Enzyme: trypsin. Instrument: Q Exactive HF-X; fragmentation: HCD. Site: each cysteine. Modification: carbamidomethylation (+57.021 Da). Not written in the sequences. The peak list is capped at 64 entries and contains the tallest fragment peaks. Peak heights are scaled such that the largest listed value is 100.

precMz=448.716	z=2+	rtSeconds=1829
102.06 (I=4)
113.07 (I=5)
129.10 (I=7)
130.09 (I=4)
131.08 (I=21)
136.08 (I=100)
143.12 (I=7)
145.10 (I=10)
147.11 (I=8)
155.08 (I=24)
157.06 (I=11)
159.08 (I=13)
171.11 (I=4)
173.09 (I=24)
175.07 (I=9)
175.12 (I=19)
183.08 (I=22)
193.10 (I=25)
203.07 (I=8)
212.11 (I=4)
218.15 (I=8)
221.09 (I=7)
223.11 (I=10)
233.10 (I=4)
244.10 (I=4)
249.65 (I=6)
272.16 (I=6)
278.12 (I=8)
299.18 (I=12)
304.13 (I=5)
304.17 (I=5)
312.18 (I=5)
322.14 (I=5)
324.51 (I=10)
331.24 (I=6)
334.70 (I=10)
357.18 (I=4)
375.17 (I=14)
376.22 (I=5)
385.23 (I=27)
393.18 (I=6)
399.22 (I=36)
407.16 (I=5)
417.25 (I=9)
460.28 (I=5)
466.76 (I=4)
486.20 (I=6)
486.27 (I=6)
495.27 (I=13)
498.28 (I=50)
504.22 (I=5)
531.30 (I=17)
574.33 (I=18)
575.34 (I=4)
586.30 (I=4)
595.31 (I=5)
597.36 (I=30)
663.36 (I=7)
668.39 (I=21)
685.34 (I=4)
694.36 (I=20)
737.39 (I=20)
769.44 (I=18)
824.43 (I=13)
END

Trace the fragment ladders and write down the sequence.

Precursor record: m/z 448.716 | charge 2+ | neutral mass 895.417 Da.

y series from the C-terminal end, starting value H2O + H+ (19.018):
y1 175.12: +156.10 = R
y2 304.17: +129.05 = E
y3 417.25: +113.08 = L/I
y4 531.30: +114.05 = N
y5 694.36: +163.06 = Y
MH+ exceeds the last y ion by 202.06, corresponding to possibly A + M, or D + S (order not shown)

Reading, N- to C-terminus: [202.06 Da]YNLER (unresolved stretches are given as masses). Each L may be isoleucine.

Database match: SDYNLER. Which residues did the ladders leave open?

SD accounts for the 202.06 gap (calc. 202.059).
Calculated mass 895.404 Da; observed 895.417 Da.

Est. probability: 99%
Interpreted peaks: 175.12 y1, 304.17 y2, 417.25 y3, 531.30 y4, 694.36 y5, 203.07 b2, 175.07 a2, 357.18 NLE internal, 102.06 imm E, 136.08 imm Y
Likely co-fragmented peptide: ASYNELAK/2 at m/z 448.23, with 147.11 y1, 159.08 b2, 218.15 y2, 322.14 b3, 331.24 y3, 460.28 y4, 574.33 y5, 737.39 y6, 824.43 y7